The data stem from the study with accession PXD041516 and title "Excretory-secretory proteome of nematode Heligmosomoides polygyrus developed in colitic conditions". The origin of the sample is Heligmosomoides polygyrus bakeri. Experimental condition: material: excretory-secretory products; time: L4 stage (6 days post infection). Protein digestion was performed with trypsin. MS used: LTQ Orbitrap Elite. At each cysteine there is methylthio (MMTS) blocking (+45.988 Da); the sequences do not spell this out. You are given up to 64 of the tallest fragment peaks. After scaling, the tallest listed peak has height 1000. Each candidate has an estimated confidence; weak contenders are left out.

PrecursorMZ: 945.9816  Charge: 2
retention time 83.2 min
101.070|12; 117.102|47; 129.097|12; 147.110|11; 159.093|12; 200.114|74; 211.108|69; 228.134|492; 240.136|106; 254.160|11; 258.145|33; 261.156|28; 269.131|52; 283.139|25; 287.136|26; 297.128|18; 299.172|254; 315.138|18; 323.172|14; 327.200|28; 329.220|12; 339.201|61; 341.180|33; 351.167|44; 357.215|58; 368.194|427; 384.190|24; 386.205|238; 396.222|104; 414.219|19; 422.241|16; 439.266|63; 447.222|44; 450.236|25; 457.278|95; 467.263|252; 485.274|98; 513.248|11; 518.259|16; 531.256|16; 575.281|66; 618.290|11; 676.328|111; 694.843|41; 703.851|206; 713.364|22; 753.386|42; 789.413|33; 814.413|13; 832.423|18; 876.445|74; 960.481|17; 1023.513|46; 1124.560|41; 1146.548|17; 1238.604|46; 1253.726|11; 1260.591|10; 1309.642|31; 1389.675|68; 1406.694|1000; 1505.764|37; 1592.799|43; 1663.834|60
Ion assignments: 101.070 -> imm(Q) | 211.108 -> b2-NH3 | 228.134 -> b2 | 240.136 -> int ASV-H2O | 258.145 -> int ASV | 261.156 -> y2 | 283.139 -> int PAN | 287.136 -> int QAS | 299.172 -> b3 | 368.194 -> b4-H2O | 384.190 -> int PANT | 386.205 -> b4 | 447.222 -> y4 | 457.278 -> a5 | 467.263 -> b5-H2O | 485.274 -> b5 | 518.259 -> y5 | 531.256 -> int PANTF | 575.281 -> y6 | 618.290 -> int PANTFS | 676.328 -> y7 | 694.843 -> y14-H2O++ | 703.851 -> y14++ | 753.386 -> y15++ | 789.413 -> y8 | 832.423 -> y17++ | 876.445 -> y9 | 1023.513 -> y10 | 1124.560 -> y11 | 1238.604 -> y12 | 1309.642 -> y13 | 1389.675 -> y14-NH3 | 1406.694 -> y14 | 1505.764 -> y15 | 1592.799 -> y16 | 1663.834 -> y17
Call: VQASVPANTFSITGAGENK
Certainty: 99%
Modified residues: none | Calculated monoisotopic mass: 1889.9483 Da | Share of listed intensity explained: 84% | Bond coverage: 15 of 18 | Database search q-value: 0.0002 | Order not fixed by the main ion series: V1-Q2, G16-E17, N18-K19